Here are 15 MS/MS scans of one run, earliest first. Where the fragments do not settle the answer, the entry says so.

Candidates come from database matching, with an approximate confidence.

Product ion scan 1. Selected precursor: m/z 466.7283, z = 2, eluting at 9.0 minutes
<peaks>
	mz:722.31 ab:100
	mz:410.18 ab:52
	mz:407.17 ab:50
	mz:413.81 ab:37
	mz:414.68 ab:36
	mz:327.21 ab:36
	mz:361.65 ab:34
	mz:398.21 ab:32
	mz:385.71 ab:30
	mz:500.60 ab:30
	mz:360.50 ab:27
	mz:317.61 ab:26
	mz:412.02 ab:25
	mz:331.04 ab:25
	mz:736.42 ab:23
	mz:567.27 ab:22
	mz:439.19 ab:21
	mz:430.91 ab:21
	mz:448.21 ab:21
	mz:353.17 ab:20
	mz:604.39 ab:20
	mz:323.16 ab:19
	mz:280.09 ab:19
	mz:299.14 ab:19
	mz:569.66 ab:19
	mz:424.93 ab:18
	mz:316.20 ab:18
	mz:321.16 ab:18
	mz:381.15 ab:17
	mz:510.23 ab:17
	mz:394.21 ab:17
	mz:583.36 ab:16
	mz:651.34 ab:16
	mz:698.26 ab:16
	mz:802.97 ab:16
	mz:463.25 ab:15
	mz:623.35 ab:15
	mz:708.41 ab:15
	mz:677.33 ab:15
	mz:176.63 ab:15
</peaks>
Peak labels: 439.19 [y4+]; 510.23 [y5+]; 722.31 [y7+]; 361.65 [y7++]; 410.18 [y8++]
Proposed peptides:
  LPPDAEGPH (confidence 0.85)

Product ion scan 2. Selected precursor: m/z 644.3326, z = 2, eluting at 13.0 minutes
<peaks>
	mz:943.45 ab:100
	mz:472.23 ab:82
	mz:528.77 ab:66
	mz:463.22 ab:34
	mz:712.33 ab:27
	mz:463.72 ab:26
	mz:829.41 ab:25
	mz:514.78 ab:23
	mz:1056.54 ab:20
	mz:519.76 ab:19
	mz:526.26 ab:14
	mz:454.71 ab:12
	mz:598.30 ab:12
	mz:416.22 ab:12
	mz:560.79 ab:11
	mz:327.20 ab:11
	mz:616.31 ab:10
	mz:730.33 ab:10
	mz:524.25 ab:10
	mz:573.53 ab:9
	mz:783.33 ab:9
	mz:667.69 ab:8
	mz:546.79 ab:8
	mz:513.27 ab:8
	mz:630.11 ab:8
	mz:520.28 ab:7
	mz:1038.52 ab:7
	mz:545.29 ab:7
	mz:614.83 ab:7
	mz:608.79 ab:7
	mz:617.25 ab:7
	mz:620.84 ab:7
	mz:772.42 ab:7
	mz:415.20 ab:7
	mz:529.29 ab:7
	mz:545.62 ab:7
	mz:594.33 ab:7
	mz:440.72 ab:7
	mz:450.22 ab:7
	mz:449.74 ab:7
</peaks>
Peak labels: 416.22 [b4+]; 730.33 [b7+]; 829.41 [b8+]; 415.20 [b8++]; 943.45 [b9+]; 472.23 [b9++]; 1056.54 [b10+]; 528.77 [b10++]; 327.20 [y3-H2O+]; 526.26 [b5-H2O+]; 712.33 [b7-H2O+]; 463.22 [b9-H2O++]; 463.72 [b9-NH3++]; 1038.52 [b10-H2O+]; 519.76 [b10-H2O++]
Proposed peptides:
  EASKQADVNLVN (confidence 0.90)

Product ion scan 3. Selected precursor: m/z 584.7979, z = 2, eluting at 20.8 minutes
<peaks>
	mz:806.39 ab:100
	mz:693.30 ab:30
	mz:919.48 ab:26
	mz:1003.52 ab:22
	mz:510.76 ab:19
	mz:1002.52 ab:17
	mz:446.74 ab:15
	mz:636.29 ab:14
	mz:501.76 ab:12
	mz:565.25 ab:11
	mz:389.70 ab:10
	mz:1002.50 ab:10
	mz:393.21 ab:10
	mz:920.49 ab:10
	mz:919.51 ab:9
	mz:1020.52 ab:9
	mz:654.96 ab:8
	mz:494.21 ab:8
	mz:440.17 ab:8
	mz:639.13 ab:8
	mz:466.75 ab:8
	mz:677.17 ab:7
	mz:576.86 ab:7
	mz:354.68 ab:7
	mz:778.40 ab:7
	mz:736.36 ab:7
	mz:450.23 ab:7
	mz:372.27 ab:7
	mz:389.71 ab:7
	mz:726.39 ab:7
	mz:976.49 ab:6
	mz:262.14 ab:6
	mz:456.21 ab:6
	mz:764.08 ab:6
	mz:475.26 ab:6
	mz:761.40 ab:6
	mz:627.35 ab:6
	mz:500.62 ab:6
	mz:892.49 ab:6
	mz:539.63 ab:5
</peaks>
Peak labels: 494.21 [b5+]; 565.25 [b6+]; 636.29 [b7+]; 693.30 [b8+]; 806.39 [b9+]; 919.48 [b10+]; 1020.52 [b11+]; 510.76 [b11++]; 1002.52 [b11-H2O+]; 501.76 [b11-H2O++]; 778.40 [a9+]
Proposed peptides:
  ANGNHAAGILTM-[Amidated] (confidence 0.95)

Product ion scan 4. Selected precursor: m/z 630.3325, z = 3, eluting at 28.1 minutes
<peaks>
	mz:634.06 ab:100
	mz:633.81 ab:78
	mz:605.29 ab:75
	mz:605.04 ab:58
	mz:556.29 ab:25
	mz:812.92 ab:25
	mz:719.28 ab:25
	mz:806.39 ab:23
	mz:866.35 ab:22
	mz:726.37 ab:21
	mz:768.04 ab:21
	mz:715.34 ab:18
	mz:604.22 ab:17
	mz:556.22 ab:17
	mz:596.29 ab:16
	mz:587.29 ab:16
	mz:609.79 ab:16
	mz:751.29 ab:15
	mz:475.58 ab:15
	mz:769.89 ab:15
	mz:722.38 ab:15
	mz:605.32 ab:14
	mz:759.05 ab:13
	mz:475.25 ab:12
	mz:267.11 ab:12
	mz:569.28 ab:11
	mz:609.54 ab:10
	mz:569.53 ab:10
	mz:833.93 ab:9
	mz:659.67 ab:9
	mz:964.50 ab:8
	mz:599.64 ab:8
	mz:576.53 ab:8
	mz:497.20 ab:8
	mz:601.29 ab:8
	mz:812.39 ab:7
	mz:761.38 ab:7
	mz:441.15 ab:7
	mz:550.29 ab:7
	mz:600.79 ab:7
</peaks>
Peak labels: 964.50 [y8+]; 715.34 [b6+]; 812.39 [b7+]; 812.92 [b14++]
Proposed peptides:
  [Acetyl]-STAREQPIFSTRAHVF (confidence 0.70)

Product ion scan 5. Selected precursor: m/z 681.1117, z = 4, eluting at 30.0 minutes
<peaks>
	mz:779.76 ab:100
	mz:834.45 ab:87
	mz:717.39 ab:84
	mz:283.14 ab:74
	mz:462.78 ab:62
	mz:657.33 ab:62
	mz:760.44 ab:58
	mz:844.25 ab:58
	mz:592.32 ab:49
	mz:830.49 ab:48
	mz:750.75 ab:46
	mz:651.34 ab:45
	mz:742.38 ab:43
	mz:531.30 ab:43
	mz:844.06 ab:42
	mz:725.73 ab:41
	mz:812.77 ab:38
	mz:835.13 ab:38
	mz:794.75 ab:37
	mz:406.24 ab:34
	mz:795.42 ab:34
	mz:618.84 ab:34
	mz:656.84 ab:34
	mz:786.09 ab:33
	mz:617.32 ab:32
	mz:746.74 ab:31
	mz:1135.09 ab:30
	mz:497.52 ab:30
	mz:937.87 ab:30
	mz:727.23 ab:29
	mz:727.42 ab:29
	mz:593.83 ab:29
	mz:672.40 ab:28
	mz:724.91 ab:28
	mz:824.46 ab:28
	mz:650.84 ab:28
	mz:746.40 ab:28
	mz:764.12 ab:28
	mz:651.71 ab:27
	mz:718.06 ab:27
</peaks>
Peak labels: -
Proposed peptides: no peptide assigned

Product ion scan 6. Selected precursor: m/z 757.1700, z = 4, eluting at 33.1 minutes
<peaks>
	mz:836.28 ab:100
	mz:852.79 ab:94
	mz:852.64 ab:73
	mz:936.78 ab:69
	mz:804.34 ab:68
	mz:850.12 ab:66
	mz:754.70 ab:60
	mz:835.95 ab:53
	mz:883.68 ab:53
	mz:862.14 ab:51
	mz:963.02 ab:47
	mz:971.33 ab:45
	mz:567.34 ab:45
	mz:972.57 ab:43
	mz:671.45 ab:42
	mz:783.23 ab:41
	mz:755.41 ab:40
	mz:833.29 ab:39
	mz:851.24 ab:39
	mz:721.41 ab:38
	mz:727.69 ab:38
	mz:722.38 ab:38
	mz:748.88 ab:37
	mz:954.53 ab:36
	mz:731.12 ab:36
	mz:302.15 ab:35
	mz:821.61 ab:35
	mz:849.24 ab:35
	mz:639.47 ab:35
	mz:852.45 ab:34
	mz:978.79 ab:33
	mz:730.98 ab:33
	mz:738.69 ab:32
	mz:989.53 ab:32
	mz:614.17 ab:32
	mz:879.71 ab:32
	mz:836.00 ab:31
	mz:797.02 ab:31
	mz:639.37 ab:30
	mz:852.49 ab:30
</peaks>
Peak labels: -
Proposed peptides: no peptide assigned

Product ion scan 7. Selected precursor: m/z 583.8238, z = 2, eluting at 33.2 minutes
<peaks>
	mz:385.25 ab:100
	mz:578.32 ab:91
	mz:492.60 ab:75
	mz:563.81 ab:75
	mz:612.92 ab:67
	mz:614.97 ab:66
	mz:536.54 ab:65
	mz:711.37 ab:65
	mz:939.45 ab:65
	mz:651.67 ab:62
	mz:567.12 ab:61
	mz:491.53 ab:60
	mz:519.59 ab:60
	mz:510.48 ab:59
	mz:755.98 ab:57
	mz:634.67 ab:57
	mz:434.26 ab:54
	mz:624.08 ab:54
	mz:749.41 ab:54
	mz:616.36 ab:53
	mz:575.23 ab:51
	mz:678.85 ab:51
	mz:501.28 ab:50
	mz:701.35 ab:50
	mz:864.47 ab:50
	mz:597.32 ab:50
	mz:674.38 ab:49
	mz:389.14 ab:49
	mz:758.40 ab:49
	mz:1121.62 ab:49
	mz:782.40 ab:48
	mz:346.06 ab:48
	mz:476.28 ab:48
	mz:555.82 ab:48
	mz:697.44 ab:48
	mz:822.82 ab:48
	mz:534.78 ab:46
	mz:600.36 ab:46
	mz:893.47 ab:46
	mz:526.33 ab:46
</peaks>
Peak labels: -
Proposed peptides: no reliable match

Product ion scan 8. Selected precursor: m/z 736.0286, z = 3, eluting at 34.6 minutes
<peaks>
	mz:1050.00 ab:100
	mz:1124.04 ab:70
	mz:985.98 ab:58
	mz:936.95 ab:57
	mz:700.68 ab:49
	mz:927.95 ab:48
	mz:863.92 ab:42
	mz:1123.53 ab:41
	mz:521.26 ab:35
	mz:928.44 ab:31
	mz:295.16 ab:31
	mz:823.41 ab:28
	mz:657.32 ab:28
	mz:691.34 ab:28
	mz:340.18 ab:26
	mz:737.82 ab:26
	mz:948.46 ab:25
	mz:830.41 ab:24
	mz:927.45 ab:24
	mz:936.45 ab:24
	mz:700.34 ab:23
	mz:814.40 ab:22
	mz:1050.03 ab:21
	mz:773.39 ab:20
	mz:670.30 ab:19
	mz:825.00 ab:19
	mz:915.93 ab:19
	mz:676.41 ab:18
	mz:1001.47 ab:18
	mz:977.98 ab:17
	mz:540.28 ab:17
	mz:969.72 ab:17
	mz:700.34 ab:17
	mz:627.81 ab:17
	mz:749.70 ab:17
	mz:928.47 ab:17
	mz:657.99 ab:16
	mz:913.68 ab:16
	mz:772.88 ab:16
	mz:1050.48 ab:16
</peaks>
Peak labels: 691.34 [y14++]; 340.18 [b3+]; 772.88 [b14++]
Proposed peptides:
  PEIWGKNNSSKDTSLTSGSPT (confidence 0.40)

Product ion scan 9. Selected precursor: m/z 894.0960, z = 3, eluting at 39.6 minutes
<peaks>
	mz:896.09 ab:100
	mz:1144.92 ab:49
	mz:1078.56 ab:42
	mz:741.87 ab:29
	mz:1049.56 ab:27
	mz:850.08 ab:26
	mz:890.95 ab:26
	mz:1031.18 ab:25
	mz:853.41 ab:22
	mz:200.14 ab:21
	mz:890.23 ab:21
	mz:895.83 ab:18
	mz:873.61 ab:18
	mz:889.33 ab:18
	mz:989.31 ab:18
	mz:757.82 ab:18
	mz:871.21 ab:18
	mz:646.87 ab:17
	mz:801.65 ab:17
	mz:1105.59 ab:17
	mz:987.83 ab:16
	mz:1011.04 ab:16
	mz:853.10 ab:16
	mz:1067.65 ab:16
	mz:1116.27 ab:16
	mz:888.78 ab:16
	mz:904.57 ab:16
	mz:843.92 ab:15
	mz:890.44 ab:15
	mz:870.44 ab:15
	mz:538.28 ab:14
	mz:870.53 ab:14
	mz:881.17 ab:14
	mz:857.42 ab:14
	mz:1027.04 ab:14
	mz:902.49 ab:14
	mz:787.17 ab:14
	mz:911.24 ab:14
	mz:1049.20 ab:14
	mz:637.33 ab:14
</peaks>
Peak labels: -
Proposed peptides: unassigned

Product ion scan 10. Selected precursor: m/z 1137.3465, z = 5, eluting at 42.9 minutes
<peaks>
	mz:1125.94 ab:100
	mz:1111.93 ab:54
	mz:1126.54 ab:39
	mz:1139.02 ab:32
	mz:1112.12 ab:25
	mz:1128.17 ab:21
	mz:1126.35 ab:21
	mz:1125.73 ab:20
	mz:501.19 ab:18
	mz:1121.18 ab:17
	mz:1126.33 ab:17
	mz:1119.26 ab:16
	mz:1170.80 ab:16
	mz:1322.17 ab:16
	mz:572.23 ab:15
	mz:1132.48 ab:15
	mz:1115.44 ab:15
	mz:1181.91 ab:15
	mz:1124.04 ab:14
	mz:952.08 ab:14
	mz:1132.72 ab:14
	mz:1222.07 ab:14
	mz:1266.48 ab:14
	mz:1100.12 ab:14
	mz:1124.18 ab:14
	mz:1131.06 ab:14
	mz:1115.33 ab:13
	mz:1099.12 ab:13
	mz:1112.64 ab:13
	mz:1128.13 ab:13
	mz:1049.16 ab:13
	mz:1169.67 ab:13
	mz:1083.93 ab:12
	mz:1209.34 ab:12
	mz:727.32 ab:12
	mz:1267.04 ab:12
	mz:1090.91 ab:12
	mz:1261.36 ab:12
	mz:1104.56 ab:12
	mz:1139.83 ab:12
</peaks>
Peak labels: -
Proposed peptides: not identified

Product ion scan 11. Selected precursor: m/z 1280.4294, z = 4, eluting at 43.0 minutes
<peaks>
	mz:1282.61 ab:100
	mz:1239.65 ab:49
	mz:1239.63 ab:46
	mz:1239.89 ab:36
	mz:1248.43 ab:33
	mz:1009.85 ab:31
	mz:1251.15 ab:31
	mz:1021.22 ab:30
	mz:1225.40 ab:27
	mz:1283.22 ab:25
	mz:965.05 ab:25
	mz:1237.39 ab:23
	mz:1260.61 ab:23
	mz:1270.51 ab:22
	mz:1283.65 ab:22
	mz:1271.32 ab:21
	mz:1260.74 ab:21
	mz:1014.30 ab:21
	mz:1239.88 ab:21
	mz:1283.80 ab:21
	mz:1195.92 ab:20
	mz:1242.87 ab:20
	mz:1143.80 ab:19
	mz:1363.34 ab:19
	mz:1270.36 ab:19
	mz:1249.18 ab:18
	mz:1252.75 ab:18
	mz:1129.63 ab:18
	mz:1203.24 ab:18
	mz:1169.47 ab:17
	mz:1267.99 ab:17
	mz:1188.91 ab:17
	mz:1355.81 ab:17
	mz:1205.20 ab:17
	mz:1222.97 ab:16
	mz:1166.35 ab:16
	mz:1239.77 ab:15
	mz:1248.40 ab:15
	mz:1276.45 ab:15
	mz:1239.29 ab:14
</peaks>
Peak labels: -
Proposed peptides: not identified

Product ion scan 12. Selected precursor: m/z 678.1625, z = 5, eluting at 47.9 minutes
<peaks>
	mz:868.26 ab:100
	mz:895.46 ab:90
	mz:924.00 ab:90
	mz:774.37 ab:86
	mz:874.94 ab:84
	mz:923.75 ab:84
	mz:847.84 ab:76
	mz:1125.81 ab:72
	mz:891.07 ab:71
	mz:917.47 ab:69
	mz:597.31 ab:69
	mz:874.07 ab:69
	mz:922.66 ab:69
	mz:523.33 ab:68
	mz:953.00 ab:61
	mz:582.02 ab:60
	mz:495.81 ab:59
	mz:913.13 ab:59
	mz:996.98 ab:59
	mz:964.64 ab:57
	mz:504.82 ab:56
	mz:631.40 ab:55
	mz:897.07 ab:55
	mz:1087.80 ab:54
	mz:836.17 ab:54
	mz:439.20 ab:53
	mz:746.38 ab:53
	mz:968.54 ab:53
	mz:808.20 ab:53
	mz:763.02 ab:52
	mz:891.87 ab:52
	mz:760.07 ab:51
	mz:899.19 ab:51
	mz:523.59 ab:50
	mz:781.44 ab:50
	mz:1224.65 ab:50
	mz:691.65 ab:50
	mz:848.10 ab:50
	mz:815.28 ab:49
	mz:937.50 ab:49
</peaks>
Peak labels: -
Proposed peptides: unassigned

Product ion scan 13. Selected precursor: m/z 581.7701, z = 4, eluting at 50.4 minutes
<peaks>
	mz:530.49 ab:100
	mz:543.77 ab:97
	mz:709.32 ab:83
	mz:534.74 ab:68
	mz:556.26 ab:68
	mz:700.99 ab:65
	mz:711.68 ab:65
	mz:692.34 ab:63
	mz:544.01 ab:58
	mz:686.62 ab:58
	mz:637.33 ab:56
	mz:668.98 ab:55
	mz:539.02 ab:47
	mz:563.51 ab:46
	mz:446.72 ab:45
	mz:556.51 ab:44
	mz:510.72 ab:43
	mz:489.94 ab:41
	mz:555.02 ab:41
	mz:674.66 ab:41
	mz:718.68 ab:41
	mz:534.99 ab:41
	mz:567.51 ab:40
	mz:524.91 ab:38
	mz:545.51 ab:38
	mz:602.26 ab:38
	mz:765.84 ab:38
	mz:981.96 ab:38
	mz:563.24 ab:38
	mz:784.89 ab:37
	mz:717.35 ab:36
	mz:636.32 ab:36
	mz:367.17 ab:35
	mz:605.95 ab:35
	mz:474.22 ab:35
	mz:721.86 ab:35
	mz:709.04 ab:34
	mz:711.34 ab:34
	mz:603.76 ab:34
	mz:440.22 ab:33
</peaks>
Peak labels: -
Proposed peptides: unidentified

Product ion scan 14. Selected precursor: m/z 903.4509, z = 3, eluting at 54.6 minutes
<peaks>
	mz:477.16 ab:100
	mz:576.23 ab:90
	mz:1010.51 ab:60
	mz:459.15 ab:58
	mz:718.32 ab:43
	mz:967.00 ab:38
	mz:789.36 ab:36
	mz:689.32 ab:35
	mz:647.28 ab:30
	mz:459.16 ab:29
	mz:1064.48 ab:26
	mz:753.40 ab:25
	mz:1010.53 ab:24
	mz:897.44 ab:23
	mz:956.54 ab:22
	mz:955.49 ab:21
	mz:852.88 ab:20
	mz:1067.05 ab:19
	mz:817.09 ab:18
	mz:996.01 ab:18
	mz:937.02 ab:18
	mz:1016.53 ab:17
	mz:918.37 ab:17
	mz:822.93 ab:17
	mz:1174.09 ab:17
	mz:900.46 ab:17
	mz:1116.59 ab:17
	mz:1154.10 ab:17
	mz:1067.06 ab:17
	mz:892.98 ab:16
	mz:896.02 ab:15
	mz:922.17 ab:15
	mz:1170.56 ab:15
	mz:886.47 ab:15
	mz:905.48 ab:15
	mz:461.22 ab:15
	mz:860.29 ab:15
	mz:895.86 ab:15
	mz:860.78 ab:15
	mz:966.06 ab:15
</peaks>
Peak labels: 1016.53 [y8+]; 1010.51 [y16++]; 1067.05 [y17++]; 576.23 [b5+]; 689.32 [b6+]; 897.44 [b15++]; 1170.56 [b10-NH3+]
Proposed peptides:
  KQCSELEKQLM[Oxidation]DRSTELEQQRL (confidence 0.60)

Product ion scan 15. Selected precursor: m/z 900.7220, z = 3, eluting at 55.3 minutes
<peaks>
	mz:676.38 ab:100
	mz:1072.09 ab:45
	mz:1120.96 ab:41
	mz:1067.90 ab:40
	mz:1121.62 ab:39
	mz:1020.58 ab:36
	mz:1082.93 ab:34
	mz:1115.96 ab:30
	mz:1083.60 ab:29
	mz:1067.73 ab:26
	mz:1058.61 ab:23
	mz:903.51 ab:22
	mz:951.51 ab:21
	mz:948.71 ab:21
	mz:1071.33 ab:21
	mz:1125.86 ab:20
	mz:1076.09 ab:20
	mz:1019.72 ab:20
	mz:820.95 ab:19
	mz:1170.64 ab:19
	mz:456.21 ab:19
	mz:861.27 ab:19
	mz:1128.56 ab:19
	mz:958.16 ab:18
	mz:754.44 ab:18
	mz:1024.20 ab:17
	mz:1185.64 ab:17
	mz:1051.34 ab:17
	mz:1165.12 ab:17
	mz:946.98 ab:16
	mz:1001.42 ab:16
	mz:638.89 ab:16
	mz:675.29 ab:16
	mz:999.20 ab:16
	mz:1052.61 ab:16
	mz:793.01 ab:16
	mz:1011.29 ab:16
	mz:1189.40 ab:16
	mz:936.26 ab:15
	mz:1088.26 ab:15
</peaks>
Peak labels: -
Proposed peptides: not identified

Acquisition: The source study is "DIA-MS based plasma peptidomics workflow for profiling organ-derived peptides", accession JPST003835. This one is from Mus musculus. Recorded for this sample: material: cerebellum; extract: endogenous peptide extract. No protease step here; the peptides were measured undigested. The spectra were recorded on timsTOF HT.